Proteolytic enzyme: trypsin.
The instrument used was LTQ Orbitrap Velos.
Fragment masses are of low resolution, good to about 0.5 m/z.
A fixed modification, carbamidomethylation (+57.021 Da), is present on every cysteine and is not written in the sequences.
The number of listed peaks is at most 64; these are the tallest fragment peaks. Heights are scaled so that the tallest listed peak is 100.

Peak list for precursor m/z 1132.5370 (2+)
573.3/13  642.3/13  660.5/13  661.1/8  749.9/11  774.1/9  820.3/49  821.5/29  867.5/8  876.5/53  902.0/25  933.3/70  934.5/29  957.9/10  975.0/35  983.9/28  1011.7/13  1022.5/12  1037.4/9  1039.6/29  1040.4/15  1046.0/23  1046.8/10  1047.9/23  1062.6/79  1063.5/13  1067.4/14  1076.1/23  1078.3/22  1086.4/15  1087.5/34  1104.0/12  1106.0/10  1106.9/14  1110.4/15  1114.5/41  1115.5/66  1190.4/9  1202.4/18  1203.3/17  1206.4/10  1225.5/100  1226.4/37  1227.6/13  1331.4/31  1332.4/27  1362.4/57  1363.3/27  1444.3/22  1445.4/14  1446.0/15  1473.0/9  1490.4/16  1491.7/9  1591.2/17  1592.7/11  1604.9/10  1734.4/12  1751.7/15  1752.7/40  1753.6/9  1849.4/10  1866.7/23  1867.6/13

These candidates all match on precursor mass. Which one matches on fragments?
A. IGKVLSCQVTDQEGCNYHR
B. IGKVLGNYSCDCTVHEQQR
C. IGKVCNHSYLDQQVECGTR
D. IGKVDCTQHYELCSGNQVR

IGKVDCTQHYELCSGNQVR, candidate D. Matched b and y ions per candidate: 7 for A, 6 for B, 6 for C and 21 for D.

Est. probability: 0.99
Annotated peaks:
573.3 y5
660.5 y6
820.3 y7
933.3 y8
1062.6 y9
1225.5 y10
1362.4 y11
1490.4 y12
1751.7 y14
876.5 y14(2+)
1866.7 y15
1076.1 y18(2+)
774.1 b7
1202.4 b10
1331.4 b11
642.3 y6-18
1022.5 b9-17
1063.5 y9 13C
1203.3 b10 13C
1226.4 y10 13C
1332.4 b11 13C
1363.3 y11 13C
1867.6 y15 13C